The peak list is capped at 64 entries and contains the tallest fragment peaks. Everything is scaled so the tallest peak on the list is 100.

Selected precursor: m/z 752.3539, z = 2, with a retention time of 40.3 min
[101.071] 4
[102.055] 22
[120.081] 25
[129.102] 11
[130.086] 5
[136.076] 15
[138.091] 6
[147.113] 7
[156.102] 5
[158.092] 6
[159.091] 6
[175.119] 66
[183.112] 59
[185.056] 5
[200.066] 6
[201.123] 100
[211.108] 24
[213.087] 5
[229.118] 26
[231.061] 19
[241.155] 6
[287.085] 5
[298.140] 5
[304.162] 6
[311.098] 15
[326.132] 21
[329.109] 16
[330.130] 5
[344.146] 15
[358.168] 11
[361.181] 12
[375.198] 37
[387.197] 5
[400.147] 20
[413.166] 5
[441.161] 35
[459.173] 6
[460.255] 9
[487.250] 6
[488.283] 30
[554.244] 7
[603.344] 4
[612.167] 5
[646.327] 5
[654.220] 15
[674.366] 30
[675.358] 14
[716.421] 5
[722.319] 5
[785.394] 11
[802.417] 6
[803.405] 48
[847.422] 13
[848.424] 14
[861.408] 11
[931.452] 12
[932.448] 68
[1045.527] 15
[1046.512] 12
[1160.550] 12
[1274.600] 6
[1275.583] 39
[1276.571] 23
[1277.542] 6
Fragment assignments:
102.055	a1
158.092	y1-NH3
159.091	imm(W)
175.119	y1
201.123	a2
211.108	b2-H2O
229.118	b2
231.061	DD internal
304.162	y2
326.132	b3-H2O
330.130	VDD internal
344.146	b3
358.168	y3-NH3
375.198	y3
441.161	b4-H2O
459.173	b4
488.283	y4
554.244	b5-H2O
674.366	y5
785.394	y6-H2O
803.405	y6
932.448	y7
1045.527	y8
1160.550	y9
1275.583	y10
Peptide: EVDDLEQ[Deamidated]WIAER
Est. probability: 0.99
Close rivals: none in contention
PTMs: deamidation on Q7; Formula: C65H98N16O25; Calculated mass: 1502.6889 Da; From protein: Spectrin beta chain, non-erythrocytic 1 (SPTBN1, Q01082); Protein positions: 1706-1717

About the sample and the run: Taxon: Homo sapiens. Conditions of this sample: run type: fraction series; material: post-mortem brain tissue; clinical group: dementia; fraction: ERLIC fraction 14. Proteolysis was carried out with trypsin. Peptides were fragmented with HCD.